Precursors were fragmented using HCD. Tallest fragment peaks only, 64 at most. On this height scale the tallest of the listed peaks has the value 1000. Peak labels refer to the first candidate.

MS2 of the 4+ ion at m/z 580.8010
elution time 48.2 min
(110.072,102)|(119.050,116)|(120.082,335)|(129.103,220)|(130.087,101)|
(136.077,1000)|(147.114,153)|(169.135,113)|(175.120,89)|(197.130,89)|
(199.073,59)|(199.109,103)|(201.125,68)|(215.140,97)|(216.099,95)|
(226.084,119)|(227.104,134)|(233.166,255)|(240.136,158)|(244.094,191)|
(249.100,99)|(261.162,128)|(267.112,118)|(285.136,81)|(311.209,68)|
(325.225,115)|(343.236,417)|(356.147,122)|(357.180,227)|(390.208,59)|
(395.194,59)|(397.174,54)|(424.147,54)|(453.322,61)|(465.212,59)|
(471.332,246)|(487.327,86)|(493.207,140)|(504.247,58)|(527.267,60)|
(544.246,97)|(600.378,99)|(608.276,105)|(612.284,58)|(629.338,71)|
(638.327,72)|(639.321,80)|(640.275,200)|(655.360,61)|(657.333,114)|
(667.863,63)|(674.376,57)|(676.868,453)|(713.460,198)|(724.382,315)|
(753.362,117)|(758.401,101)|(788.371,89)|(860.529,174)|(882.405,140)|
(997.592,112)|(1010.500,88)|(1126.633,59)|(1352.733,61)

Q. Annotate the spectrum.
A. {"136.08": "Imm-Y", "676.87": "y(11)^2", "343.24": "y(3)", "120.08": "Imm-F", "233.17": "int LF-CO", "471.33": "y(4)", "357.18": "b(3)", "129.10": "y(1)-H2O", "640.28": "int PEEHF", "713.46": "y(6)", "244.09": "b(2)", "860.53": "y(7)", "147.11": "y(1)", "493.21": "int PEEH", "227.10": "int PE", "261.16": "int LF", "356.15": "int PEE", "226.08": "b(2)-H2O", "267.11": "int EH", "753.36": "int PEEHFI", "325.23": "y(3)-H2O", "657.33": "b(6)-NH3", "169.14": "int PV-CO", "997.59": "y(8)", "199.11": "int PE-CO", "110.07": "Imm-H", "758.40": "y(12)^2", "130.09": "y(1)-NH3", "249.10": "int EH-H2O", "600.38": "y(5)", "216.10": "a(2)", "788.37": "b(7)-NH3", "197.13": "int PV", "285.14": "int HF", "667.86": "y(11)-H2O^2", "453.32": "y(4)-H2O", "1352.73": "y(11)", "527.27": "int EHFI", "390.21": "int ELF", "1126.63": "y(9)", "504.25": "b(4)"}

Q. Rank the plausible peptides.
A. NELFLGMYPEEHFIEKPVK
Conf.: 0.99
Not ruled out: none